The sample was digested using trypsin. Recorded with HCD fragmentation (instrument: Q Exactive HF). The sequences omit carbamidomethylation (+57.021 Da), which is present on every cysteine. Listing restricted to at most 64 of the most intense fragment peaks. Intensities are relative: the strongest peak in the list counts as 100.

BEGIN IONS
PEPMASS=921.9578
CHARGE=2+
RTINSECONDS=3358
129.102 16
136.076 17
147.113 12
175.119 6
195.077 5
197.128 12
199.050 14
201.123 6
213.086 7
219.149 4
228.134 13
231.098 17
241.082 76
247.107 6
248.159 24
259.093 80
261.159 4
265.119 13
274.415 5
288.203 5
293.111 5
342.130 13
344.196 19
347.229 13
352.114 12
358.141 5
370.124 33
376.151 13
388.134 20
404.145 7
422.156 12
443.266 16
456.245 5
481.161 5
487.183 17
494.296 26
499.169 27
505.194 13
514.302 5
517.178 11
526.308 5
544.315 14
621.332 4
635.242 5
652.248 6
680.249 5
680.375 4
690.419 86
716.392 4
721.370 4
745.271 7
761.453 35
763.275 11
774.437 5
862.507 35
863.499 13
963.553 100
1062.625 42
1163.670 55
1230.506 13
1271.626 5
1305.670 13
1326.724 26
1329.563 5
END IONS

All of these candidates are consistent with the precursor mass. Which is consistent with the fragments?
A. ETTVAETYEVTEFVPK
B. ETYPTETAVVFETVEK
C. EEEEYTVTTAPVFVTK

Option C. The counts of b and y ions that match are 2 for A, 2 for B and 15 for C.

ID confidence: 0.99
Identified fragments: 963.553 = y9; 690.419 = y6; 259.093 = b2; 241.082 = b2-H2O; 1163.670 = y11; 1062.625 = y10; 761.453 = y7; 862.507 = y8; 370.124 = b3-H2O; 499.169 = b4-H2O; 494.296 = y4; 1326.724 = y12; 248.159 = y2; 388.134 = b3; 344.196 = int(PVF); 136.076 = Y immonium; 231.098 = a2; 443.266 = int(PVFV); 129.102 = y1-H2O; 544.315 = int(PVFVT); 347.229 = y3; 265.119 = int(YT); 147.113 = y1; 197.128 = int(PV); 422.156 = int(EEY); 763.275 = b6-H2O; 517.178 = b4; 404.145 = int(EEY-H2O); 201.123 = int(TV); 652.248 = a5; 247.107 = int(YT-H2O); 293.111 = int(EY); 680.249 = b5